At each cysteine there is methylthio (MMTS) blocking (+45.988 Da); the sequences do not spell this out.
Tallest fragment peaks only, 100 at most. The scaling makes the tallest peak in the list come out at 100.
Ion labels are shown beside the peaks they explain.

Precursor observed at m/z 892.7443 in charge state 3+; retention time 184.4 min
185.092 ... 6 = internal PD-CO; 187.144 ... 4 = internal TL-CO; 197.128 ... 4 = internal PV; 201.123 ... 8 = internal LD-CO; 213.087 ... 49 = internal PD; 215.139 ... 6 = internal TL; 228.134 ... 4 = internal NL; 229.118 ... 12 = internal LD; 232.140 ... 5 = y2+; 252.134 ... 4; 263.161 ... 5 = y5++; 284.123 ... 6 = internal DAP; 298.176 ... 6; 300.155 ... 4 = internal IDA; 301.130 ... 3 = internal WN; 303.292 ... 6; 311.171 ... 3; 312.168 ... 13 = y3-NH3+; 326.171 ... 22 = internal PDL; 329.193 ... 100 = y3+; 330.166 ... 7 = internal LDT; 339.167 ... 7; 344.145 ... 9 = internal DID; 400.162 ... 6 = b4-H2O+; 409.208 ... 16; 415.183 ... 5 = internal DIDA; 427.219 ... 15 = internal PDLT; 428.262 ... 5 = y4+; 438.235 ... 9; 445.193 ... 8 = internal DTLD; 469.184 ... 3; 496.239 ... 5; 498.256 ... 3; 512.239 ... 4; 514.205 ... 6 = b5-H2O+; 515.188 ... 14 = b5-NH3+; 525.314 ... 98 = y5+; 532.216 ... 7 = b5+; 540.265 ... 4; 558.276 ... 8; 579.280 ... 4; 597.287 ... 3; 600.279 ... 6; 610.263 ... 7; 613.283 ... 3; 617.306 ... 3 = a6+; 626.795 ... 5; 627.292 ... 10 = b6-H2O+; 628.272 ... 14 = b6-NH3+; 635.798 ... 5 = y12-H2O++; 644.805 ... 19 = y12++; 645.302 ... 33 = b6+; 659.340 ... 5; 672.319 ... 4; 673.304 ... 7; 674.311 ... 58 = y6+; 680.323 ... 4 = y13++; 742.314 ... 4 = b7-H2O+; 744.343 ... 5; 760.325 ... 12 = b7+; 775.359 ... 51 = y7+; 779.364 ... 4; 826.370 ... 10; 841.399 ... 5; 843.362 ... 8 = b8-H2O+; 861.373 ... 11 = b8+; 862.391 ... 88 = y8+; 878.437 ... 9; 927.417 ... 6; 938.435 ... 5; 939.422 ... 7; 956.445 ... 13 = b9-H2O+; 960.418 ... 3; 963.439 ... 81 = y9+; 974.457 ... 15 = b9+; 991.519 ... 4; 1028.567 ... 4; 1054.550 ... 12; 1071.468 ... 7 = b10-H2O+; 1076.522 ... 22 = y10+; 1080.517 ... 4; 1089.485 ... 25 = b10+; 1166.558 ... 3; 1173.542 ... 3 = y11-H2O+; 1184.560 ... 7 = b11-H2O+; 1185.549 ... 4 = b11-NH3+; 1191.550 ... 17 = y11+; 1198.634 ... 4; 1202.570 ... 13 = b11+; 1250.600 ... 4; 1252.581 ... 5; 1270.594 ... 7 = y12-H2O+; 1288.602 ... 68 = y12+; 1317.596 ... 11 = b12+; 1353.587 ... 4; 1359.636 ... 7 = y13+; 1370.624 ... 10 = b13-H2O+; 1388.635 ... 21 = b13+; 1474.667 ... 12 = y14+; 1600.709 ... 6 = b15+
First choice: SGSWNLDTLDIDAPDLTSTCPVPGR (prob. 99%)
Calculated mass: 2675.2207 Da
Matched intensity: 83%
Bond coverage: 19 of 24
Measured neutral mass: 2675.211 Da

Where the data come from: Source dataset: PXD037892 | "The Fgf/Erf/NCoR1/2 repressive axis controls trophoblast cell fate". Sample source (organism): Mus musculus. The peptides result from digestion with trypsin. Ion dissociation was performed by HCD.